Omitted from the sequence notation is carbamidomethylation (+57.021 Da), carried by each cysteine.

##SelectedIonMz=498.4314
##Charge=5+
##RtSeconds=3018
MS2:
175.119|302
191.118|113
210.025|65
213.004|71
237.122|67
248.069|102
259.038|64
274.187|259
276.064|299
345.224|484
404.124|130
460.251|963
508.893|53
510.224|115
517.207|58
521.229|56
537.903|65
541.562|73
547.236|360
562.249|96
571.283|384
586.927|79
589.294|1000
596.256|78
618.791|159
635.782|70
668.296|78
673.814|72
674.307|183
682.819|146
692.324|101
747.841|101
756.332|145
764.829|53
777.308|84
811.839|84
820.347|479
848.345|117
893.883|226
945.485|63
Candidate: DCQLN(deam)AHKDHQYQFLEDAVR
Confidence in the match: tentative
Not ruled out: DCQLNAHKDHQ(deam)YQFLEDAVR (doubtful)
Protein match: Transcription intermediary factor 1-beta (TRIM28, Q13263) | Precursor neutral mass: 2487.121 Da
Peak labels, taking the likeliest candidate: 175.119: y1+, 248.069: a2+, 274.187: y2+, 276.064: b2+, 345.224: y3+, 404.124: b3+, 460.251: y4+, 517.207: b4+, 547.236: b13+++, 571.283: y5-H2O+, 589.294: y5+, 596.256: b14+++, 811.839: b13-NH3++, 820.347: b13++, 893.883: b14++

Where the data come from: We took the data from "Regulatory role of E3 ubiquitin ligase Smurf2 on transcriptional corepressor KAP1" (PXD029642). Taxonomy: Homo sapiens. Sample conditions: strain: HEK293T; material: cells; genotype: FLAG-KAP1 overexpression. Protease used: trypsin. MS instrument: Q Exactive | fragmentation: HCD.